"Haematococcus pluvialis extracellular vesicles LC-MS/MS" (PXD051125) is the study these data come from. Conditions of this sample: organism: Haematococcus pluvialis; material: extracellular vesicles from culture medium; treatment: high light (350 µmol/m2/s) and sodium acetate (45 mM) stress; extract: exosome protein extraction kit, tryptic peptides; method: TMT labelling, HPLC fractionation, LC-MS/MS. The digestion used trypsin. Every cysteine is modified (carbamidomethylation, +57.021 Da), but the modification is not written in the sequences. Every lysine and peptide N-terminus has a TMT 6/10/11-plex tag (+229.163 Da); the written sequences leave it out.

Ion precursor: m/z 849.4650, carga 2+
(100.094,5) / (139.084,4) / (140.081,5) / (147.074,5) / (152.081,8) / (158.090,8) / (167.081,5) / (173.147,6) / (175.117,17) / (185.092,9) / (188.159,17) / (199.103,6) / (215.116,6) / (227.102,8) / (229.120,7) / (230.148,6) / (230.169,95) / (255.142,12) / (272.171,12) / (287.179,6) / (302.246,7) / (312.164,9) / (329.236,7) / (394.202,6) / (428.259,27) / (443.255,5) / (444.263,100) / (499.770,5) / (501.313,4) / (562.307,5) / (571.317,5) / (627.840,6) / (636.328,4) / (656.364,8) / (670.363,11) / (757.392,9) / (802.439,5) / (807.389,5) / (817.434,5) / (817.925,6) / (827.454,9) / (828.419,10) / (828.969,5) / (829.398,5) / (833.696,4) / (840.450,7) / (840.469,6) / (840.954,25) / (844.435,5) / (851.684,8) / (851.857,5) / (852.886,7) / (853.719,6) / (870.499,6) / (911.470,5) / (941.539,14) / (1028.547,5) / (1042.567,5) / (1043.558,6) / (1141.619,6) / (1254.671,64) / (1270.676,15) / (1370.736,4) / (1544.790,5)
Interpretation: VDPESATLVEVGPR - firm, 99%
Calculated mass: 1696.9199 Da; Backbone bonds with an ion: 10 of 13; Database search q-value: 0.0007; Stretches of unproven order: P3-E4, T7-L8, V11-G12
Fragment assignments:
(100.094,5) ? / (139.084,4) ? / (140.081,5) ? / (147.074,5) ? / (152.081,8) ? / (158.090,8) y1-NH3 / (167.081,5) ? / (173.147,6) ? / (175.117,17) y1 / (185.092,9) ? / (188.159,17) ? / (199.103,6) ? / (215.116,6) ? / (227.102,8) int(PE) / (229.120,7) ? / (230.148,6) ? / (230.169,95) tag ion / (255.142,12) y2-NH3 / (272.171,12) y2 / (287.179,6) ? / (302.246,7) ? / (312.164,9) y3-NH3 / (329.236,7) b1 / (394.202,6) ? / (428.259,27) y4 / (443.255,5) ? / (444.263,100) b2 / (499.770,5) ? / (501.313,4) ? / (562.307,5) ? / (571.317,5) ? / (627.840,6) y12++ / (636.328,4) ? / (656.364,8) y6 / (670.363,11) b4 / (757.392,9) b5 / (802.439,5) ? / (807.389,5) ? / (817.434,5) ? / (817.925,6) ? / (827.454,9) ? / (828.419,10) b6 / (828.969,5) ? / (829.398,5) ? / (833.696,4) ? / (840.450,7) ? / (840.469,6) precursor-H2O++ / (840.954,25) precursor-NH3++ / (844.435,5) ? / (851.684,8) ? / (851.857,5) ? / (852.886,7) ? / (853.719,6) ? / (870.499,6) y8 / (911.470,5) b7-H2O / (941.539,14) y9 / (1028.547,5) ? / (1042.567,5) b8 / (1043.558,6) ? / (1141.619,6) b9 / (1254.671,64) y12 / (1270.676,15) b10 / (1370.736,4) ? / (1544.790,5) ?